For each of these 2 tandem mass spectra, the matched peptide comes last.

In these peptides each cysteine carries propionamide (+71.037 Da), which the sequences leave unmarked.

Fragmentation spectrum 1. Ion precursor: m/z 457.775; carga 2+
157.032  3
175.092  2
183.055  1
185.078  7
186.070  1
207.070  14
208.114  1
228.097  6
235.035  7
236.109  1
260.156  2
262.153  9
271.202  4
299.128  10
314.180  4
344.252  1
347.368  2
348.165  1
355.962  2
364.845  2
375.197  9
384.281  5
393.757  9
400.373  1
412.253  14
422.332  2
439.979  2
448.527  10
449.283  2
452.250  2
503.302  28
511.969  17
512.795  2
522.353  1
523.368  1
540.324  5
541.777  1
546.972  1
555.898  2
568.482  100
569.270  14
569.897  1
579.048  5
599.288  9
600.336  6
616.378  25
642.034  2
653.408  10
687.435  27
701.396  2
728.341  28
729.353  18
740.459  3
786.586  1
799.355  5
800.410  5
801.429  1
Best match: AGVAIQLSR
Match confidence: 99%
Modifications: none; Cleavages seen: 7 of 8
Explained peaks: 262.153 is y2+; 393.757 is y7++; 412.253 is b5+; 449.283 is precursor-NH3++; 503.302 is y4+; 540.324 is b6+; 616.378 is y5+; 653.408 is b7+; 687.435 is y6+; 740.459 is b8+

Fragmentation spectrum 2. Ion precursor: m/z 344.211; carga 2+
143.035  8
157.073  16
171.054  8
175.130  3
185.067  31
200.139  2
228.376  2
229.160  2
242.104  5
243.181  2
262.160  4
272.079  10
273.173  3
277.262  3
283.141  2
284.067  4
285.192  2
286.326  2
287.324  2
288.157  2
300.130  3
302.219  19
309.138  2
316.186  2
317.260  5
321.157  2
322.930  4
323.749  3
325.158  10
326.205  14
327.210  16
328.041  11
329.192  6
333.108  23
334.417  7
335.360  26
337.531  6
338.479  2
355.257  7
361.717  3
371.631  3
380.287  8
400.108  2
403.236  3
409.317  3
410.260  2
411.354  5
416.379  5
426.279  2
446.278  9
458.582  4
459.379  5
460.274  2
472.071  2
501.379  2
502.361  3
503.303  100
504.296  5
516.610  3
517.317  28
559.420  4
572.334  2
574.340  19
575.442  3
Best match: IAGLASR
Match confidence: 99%
Modifications: none; Cleavages seen: 4 of 6
Explained peaks: 329.192 is internal GLAS; 426.279 is b5+; 446.278 is y4+; 503.303 is y5+; 574.340 is y6+

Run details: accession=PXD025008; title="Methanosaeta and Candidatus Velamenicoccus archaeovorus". Protein cleavage by trypsin. MS/MS on LTQ Orbitrap Velos, fragmentation by CID.